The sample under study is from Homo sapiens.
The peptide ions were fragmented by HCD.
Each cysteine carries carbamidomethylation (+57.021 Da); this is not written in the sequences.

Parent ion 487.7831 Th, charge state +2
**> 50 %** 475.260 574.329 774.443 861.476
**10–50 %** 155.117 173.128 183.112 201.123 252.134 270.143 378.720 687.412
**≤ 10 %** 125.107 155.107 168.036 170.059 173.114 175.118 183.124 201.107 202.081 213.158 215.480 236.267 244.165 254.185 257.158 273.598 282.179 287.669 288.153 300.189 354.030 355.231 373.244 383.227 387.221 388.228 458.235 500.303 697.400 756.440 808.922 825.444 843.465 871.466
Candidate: LSSLVSNVR
Reliability: near certain
Mods: none | Formula: C41H75N13O14 | Calculated mass: 973.5556 Da | Share of listed intensity explained: 89% | Bonds covered: 7 of 8 | Protein's organism: Homo sapiens | Measured neutral mass: 973.552 Da | Order taken from the database: N7-V8
Annotated peaks:
a2 173.13
y1 175.12
b2-18 183.11
b2 201.12
internal SN 202.08
internal LV 213.16
y2-17 257.16
b3-18 270.14
internal SLV-18 282.18
y5^2 287.67
b3 288.15
internal SLV 300.19
y7-18^2 378.72
b4-18 383.23
internal SSLV 387.22
y3 388.23
y4-17 458.24
y4 475.26
b5 500.30
y5 574.33
y6 687.41
y7-18 756.44
y7 774.44
y8-18 843.47
y8 861.48